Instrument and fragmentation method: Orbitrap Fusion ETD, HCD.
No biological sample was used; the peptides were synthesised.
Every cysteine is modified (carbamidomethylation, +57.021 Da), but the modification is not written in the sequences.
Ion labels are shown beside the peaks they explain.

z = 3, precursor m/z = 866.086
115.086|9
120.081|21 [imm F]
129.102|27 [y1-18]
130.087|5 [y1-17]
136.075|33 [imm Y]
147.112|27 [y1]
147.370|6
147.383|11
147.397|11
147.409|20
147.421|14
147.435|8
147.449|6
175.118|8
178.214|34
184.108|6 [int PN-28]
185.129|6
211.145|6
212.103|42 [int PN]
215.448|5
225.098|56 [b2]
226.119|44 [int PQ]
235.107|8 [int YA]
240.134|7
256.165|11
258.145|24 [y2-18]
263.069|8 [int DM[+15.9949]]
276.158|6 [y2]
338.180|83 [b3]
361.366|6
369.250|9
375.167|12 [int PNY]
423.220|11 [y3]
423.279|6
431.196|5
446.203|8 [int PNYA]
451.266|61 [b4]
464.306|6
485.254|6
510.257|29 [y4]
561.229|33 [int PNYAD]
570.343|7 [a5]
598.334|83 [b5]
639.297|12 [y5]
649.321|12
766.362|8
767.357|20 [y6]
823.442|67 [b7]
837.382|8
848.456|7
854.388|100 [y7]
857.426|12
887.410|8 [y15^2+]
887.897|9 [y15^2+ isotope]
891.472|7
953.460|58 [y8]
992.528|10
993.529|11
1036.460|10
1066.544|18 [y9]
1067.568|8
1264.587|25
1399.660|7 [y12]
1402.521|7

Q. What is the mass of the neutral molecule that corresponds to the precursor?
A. Taking the proton mass 1.00728 off the m/z and then multiplying by 3 gives 2595.236 Da.

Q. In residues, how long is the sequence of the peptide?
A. Its length is 22 residues.

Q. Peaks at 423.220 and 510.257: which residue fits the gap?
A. It works out to 87.037, which fits serine (S) (residue mass 87.032).

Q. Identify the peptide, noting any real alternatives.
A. SHLIFPQPNYADM[+15.9949]LVSQESFEK (confidence 0.99)

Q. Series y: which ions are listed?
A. y1, y2, y3, y4, y5, y6, y7, y8, y9, y12 and y15.